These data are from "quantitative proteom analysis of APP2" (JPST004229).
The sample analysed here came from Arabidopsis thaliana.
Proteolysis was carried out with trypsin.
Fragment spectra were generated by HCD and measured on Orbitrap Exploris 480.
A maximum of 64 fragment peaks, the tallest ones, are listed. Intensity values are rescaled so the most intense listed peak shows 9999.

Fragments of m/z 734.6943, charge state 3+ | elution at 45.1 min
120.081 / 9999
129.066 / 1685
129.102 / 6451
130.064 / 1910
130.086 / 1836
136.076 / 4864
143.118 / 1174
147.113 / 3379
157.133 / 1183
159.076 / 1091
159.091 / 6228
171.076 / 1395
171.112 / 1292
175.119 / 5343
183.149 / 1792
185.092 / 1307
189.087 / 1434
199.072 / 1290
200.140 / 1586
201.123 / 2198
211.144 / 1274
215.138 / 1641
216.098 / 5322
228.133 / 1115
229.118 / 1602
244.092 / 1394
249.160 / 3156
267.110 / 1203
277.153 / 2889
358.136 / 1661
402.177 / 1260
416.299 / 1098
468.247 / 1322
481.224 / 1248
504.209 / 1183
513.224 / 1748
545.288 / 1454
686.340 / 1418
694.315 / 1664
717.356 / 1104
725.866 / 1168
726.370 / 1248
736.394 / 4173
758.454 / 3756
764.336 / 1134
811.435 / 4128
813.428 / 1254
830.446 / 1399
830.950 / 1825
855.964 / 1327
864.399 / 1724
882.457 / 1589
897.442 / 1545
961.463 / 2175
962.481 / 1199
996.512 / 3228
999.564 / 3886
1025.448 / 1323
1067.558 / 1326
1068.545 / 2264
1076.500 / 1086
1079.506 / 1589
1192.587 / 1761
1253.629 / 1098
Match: ESFDFRPGM[+15.9949]M[+15.9949]TINLDLKR, 0.60
Precursor neutral mass: 2201.061 Da
Fragment ions:
120.081 → immonium F
175.119 → y1
189.087 → a2
199.072 → b2-18
200.140 → y3-17^2
416.299 → y3
758.454 → y6
764.336 → b6-18